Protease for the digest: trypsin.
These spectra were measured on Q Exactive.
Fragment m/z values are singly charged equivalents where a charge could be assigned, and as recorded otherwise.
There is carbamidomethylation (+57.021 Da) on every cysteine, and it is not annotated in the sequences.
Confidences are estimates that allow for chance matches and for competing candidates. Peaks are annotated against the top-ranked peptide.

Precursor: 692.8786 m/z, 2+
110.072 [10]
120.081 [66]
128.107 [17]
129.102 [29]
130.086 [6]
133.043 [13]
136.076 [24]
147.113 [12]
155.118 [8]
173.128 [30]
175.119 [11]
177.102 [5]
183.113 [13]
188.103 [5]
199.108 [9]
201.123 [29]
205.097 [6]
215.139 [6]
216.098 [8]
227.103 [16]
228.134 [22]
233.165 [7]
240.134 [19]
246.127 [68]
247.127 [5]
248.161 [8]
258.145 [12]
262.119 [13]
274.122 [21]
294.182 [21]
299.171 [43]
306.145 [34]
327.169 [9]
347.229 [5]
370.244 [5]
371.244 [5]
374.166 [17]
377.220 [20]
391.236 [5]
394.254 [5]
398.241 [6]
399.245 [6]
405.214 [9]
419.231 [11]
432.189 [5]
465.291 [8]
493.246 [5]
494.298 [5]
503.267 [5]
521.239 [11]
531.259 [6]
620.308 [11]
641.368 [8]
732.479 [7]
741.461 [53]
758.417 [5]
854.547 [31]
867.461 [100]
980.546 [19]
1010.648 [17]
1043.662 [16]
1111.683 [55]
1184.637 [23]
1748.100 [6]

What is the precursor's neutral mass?
Result 1383.743 Da; calc: (m/z − 1.00728) × 2.

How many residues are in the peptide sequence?
Peptide length = 12 residues.

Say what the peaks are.
ion	m/z
y1	147.113
y2	248.161
y3	347.229
y4	494.298
y5	641.368
y7	867.461
y8	980.546
y10	1184.637
b2	201.123
b3	258.145
b4	405.214
y1-H2O	129.102
y1-NH3	130.086
b2-H2O	183.113
b3-H2O	240.134
a2	173.128
a4	377.220
int. TGF	306.145
int. TGFL	419.231
int. PEFF	521.239
int. PEFFV	620.308
imm F	120.081

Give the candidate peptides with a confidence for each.
1. VTGFLPEFFVTK | 99%

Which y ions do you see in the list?
y1, y2, y3, y4, y5, y7, y8 and y10.

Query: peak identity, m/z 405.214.
Ion: b4. m/z: 405.214. Corresponds to the first 4 residues (VTGF), charge 1+.